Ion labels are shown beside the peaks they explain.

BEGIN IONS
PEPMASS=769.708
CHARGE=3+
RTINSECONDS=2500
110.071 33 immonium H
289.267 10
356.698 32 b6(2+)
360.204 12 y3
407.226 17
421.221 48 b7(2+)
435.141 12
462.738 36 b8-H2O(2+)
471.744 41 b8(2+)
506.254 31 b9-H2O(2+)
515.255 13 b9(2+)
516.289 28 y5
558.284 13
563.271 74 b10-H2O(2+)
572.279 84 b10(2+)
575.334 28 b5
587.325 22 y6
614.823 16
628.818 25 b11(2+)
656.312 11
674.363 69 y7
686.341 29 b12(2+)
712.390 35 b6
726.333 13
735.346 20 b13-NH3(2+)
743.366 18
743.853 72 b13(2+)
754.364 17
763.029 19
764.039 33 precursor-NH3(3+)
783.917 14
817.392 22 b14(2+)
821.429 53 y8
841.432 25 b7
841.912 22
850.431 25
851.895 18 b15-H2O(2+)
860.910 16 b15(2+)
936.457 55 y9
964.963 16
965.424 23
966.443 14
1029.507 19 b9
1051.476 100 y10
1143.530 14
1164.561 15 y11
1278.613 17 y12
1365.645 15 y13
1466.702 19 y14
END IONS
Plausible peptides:
1. RLTGFHETSNIN(deam)DFSAGVANR, 0.99
PTMs: deamidation on N12; Calculated monoisotopic mass: 2306.1040 Da; Explained intensity: 81%; Bond coverage: 13 of 20; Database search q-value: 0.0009; Observed mass: 2306.102 Da; Residues whose order the peaks leave open: R1-F5, G17-V18, A19-R21

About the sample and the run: Species listed for the study: Homo sapiens and Mus musculus. Experimental condition: strain: C57BL/6; material: cerebellum; genotype: wild type; extract: whole tissue lysate (8 M urea); method: Orbitrap Exploris 480. The proteins underwent trypsin digestion. These are HCD spectra.